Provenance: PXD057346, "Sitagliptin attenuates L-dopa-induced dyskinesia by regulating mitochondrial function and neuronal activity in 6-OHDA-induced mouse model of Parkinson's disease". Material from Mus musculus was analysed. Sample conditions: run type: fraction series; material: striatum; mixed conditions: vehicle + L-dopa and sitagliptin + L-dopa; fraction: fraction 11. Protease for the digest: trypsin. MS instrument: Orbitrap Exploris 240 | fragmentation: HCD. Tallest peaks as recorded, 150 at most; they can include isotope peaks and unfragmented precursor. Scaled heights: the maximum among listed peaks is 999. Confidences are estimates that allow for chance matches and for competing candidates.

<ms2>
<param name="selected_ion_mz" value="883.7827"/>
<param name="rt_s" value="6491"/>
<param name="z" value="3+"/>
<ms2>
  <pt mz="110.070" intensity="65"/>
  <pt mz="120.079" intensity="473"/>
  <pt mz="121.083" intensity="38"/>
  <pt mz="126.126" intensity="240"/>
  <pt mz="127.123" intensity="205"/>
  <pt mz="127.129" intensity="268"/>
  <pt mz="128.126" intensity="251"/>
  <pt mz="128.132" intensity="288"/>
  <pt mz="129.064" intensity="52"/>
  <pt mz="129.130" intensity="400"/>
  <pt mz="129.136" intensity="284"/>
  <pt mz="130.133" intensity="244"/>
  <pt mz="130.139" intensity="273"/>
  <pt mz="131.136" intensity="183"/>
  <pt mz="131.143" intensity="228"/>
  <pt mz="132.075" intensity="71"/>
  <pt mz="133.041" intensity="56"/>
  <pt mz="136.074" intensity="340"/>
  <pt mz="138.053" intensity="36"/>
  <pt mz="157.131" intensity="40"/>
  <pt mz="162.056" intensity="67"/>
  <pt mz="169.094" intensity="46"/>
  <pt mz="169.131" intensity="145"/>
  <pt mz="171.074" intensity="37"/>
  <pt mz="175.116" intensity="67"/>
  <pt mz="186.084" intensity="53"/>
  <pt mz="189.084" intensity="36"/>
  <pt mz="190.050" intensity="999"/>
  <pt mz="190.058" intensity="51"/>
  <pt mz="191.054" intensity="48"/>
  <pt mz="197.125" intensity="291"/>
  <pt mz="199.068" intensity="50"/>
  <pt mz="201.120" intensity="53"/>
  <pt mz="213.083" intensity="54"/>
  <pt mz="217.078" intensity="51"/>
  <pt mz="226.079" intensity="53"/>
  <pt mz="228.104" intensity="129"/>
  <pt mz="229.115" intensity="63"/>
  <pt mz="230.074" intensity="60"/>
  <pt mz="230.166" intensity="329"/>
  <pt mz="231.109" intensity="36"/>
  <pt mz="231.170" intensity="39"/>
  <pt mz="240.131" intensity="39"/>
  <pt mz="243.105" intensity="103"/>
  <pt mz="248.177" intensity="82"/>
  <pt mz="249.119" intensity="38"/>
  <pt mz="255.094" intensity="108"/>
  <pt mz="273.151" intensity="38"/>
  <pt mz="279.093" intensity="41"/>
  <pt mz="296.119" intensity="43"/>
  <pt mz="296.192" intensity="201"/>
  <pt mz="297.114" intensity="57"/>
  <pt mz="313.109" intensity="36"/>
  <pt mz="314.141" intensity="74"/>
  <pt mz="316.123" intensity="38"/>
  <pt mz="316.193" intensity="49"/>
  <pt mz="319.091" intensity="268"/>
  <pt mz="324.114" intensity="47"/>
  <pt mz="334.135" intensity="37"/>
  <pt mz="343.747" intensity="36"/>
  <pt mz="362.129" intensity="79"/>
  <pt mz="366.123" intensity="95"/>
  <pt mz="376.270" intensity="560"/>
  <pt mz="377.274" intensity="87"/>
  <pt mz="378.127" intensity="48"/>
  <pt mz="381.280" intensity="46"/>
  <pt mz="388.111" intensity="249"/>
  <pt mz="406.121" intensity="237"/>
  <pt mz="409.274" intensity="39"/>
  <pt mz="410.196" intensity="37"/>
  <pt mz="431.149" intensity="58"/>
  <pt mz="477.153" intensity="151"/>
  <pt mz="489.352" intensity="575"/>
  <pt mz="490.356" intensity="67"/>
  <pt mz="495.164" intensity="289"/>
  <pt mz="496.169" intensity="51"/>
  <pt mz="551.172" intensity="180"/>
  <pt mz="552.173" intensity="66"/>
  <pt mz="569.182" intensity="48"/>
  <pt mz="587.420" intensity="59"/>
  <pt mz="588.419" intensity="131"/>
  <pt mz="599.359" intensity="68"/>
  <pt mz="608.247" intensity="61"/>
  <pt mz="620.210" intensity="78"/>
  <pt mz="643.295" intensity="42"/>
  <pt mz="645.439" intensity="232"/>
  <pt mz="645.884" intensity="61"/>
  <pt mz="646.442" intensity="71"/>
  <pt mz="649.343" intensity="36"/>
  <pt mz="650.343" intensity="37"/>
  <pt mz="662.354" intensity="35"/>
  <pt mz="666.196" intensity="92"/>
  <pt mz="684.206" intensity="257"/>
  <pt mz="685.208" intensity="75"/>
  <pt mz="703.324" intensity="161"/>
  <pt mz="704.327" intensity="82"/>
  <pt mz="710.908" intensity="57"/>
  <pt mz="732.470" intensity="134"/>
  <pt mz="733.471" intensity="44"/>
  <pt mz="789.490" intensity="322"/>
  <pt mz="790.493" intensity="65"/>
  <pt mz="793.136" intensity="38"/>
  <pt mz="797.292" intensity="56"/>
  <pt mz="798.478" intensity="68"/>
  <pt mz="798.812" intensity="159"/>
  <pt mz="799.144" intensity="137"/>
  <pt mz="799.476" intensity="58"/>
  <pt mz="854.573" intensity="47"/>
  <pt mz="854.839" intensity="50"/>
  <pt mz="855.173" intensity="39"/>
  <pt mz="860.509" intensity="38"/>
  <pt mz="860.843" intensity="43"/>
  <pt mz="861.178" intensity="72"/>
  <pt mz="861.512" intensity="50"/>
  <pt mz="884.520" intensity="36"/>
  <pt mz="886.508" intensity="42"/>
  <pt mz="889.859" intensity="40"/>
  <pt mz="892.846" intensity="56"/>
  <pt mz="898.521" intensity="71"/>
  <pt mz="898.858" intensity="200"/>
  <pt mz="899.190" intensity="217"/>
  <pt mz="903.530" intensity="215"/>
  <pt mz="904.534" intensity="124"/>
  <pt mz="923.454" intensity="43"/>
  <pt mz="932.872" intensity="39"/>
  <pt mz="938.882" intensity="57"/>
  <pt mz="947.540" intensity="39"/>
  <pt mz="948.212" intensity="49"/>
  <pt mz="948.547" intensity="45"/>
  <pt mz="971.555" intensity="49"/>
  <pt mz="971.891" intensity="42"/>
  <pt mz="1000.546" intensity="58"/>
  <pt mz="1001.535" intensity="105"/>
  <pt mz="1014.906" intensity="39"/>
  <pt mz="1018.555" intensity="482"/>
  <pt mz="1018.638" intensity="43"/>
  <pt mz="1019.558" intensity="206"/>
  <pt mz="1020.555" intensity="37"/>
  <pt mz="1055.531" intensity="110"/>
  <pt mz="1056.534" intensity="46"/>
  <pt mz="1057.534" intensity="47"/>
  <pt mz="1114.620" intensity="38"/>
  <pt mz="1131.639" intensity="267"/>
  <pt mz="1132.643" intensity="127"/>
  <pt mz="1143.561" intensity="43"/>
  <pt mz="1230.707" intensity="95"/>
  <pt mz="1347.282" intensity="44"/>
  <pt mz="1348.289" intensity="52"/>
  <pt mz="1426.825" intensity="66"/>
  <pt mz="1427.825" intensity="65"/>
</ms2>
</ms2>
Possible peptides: {"(ac)-M(ox)ESYDIIANQPVVIDNGSGVIK(tmt)": 0.99}
Elemental formula: C113[13C]4H190N27[15N]O39S; Calculated mass: 2648.3570 Da; Precursor error: -11.6 ppm; Explained intensity: 71%; Bonds covered: 17 of 21; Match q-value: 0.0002; Protein match: Beta-centractin (Actr1b, Q8R5C5); Location: 1-22; Neutral mass: 2648.326 Da
Fragment ions: 126.126: reporter, 127.123: reporter, 127.129: reporter, 128.126: reporter, 128.132: reporter, 129.130: reporter, 129.136: reporter, 130.133: reporter, 130.139: reporter, 131.136: reporter, 131.143: reporter, 136.074: immonium Y, 162.056: a1, 169.131: PV-CO internal, 186.084: AN internal, 189.084: ES-CO internal, 190.050: b1, 191.054: b1 13C, 197.125: PV internal, 199.068: ES-H2O internal, 201.120: DI-CO internal, 217.078: ES internal, 229.115: DI internal, 230.074: DN internal, 230.166: intact tag, 231.170: intact tag 13C, 243.105: NQ internal, 255.094: b2-CH4SO, 279.093: YD internal, 296.192: PVV internal, 314.141: ANQ internal, 319.091: b2, 366.123: SYD internal, 376.270: y1, 377.274: y1 13C, 378.127: a3, 388.111: b3-H2O, 406.121: b3, 409.274: PVVI internal, 489.352: y2, 490.356: y2 13C, 495.164: ESYD internal, 496.169: ESYD internal 13C, 551.172: b4-H2O, 552.173: b4-H2O 13C, 569.182: b4, 588.419: y3, 620.210: b5-CH4SO, 645.439: y4, 646.442: y4 13C, 666.196: b5-H2O, 684.206: b5, 685.208: b5 13C, 732.470: y5, 733.471: y5 13C, 789.490: y6, 790.493: y6 13C, 797.292: b6, 886.508: y7-NH3, 903.530: y7, 904.534: y7 13C, 1000.546: y8-H2O, 1001.535: y8-NH3, 1018.555: y8, 1019.558: y8 13C, 1020.555: y8 13C2, 1114.620: y9-NH3, 1131.639: y9, 1132.643: y9 13C, 1230.707: y10, 1426.825: y12, 1427.825: y12 13C